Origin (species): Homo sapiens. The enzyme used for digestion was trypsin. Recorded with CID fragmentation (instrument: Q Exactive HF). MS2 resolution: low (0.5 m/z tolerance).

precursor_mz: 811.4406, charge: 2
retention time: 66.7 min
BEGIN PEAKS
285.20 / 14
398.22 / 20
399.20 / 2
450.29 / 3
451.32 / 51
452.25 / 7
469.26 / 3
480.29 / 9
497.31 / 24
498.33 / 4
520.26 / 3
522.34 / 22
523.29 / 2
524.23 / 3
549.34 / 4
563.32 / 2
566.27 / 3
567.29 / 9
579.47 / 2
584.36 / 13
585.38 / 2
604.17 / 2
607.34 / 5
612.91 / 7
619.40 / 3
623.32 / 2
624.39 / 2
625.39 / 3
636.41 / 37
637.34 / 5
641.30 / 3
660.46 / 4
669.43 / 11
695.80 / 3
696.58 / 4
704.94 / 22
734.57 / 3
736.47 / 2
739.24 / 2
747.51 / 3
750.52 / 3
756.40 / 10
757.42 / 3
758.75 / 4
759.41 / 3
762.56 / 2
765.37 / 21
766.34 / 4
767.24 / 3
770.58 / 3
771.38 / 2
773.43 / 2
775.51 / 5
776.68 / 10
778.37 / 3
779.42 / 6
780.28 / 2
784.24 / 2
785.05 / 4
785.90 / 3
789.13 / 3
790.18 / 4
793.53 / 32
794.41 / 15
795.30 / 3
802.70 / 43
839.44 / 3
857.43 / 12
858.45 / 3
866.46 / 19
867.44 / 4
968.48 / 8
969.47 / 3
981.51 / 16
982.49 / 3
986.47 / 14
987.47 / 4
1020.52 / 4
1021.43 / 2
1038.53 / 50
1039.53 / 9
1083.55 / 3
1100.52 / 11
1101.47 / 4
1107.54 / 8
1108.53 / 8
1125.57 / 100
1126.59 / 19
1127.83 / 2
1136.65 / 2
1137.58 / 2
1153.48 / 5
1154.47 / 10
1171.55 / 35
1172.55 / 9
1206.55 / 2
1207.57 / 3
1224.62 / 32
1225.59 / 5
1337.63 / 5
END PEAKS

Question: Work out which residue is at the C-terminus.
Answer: K, lysine.

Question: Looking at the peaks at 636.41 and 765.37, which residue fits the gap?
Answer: With a residue mass of 129.04, glutamate (E) matches the gap of 128.96.

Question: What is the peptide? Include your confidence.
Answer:
1. NVALVSGDTENAK[TMTpro] - secure

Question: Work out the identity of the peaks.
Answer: 451.32 y1 | 522.34 y2 | 636.41 y3 | 765.37 y4 | 866.46 y5 | 981.51 y6 | 1038.53 y7 | 1125.57 y8 | 1224.62 y9 | 1337.63 y10 | 669.43 y10^2 | 704.94 y11^2 | 285.20 b3 | 398.22 b4 | 497.31 b5 | 584.36 b6 | 641.30 b7 | 756.40 b8 | 857.43 b9 | 986.47 b10 | 1100.52 b11 | 1171.55 b12 | 619.40 y3-NH3 | 747.51 y4-H2O | 1020.52 y7-H2O | 1107.54 y8-H2O | 1206.55 y9-H2O | 1207.57 y9-NH3 | 480.29 b5-NH3 | 566.27 b6-H2O | 567.29 b6-NH3 | 623.32 b7-H2O | 624.39 b7-NH3 | 839.44 b9-H2O | 968.48 b10-H2O | 1083.55 b11-NH3 | 1153.48 b12-H2O | 1154.47 b12-NH3 | 469.26 a5 | 802.70 precursor-H2O^2 | 399.20 b4 M+1 | 452.25 y1 M+1 | 498.33 b5 M+1 | 523.29 y2 M+1 | 585.38 b6 M+1 | 637.34 y3 M+1 | 757.42 b8 M+1 | 766.34 y4 M+1 | 858.45 b9 M+1 | 867.44 y5 M+1 | 982.49 y6 M+1 | 987.47 b10 M+1 | 1039.53 y7 M+1 | 1101.47 b11 M+1 | 1126.59 y8 M+1 | 1172.55 b12 M+1 | 1225.59 y9 M+1

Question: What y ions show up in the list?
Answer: y1, y2, y3, y4, y5, y6, y7, y8, y9, y10 and y11.

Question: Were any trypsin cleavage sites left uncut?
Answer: None present.

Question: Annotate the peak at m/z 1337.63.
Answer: The m/z 1337.63 peak is y10, meaning the last 10 residues (LVSGDTENAK), charge 1+.

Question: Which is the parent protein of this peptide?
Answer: Extracellular matrix protein 1 (ECM1, Q16610), residues 506 to 518.